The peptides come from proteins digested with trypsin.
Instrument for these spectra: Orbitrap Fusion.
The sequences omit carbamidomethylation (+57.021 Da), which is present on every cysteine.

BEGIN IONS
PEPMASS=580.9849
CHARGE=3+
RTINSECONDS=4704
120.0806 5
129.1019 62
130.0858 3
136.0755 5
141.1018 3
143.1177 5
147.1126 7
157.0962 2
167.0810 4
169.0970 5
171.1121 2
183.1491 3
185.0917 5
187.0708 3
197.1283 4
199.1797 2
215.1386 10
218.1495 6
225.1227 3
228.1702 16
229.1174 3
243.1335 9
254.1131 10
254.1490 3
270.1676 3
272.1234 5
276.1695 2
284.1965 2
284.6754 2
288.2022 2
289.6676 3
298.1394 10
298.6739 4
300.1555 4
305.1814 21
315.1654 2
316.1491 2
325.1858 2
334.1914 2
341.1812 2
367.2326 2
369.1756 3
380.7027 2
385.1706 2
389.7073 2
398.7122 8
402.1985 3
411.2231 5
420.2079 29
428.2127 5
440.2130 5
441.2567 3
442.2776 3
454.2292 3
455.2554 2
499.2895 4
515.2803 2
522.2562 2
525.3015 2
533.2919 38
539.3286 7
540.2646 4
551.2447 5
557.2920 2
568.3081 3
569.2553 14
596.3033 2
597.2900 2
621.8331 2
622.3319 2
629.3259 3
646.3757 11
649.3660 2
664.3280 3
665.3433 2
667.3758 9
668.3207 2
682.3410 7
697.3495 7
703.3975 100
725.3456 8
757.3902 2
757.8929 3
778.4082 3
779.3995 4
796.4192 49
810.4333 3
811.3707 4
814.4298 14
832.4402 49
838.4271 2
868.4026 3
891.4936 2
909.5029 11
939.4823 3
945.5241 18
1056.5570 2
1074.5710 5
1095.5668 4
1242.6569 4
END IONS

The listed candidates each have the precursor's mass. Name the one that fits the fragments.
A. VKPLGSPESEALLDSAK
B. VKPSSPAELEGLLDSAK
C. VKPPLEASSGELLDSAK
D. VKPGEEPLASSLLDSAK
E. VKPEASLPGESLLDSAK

(B)

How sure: 0.99
Annotated peaks: 129.1019 [y1-H2O], 130.0858 [y1-NH3], 141.1018 [int PA-CO], 143.1177 [int GL-CO], 147.1126 [y1], 157.0962 [int PS-CO], 167.0810 [int PS-H2O], 169.0970 [int PA], 171.1121 [int GL], 185.0917 [int PS], 187.0708 [int EG], 215.1386 [int EL-CO], 218.1495 [y2], 225.1227 [int EL-H2O], 228.1702 [b2], 229.1174 [int LD], 243.1335 [int EL], 254.1131 [int PSS-H2O], 272.1234 [int PSS], 284.1965 [int GLL], 289.6676 [b6-H2O²⁺], 298.1394 [int PAE], 298.6739 [b6²⁺], 300.1555 [int LEG], 305.1814 [y3], 316.1491 [int LDS], 325.1858 [b7-H2O²⁺], 334.1914 [b7²⁺], 369.1756 [int PSSP], 385.1706 [int SPAE], 389.7073 [b8-H2O²⁺], 398.7122 [b8²⁺], 402.1985 [y4-H2O], 411.2231 [int PAEL], 420.2079 [y4], 440.2130 [int PSSPA], 455.2554 [b9²⁺], 499.2895 [b5], 515.2803 [y5-H2O], 533.2919 [y5], 540.2646 [int PAELE], 569.2553 [int PSSPAE], 597.2900 [int PAELEG], 621.8331 [y12²⁺], 622.3319 [y12²⁺ iso1], 646.3757 [y6], 649.3660 [b7-H2O], 665.3433 [y13²⁺], 667.3758 [b7], 703.3975 [y7], 757.3902 [y15²⁺], 757.8929 [y15²⁺ iso1], 778.4082 [b8-H2O], 779.3995 [b8-NH3], 796.4192 [b8], 814.4298 [y8-H2O], 832.4402 [y8], 891.4936 [b9-H2O], 909.5029 [b9], 945.5241 [y9], 1056.5570 [y10-H2O], 1074.5710 [y10], 1095.5668 [b11], 1242.6569 [y12]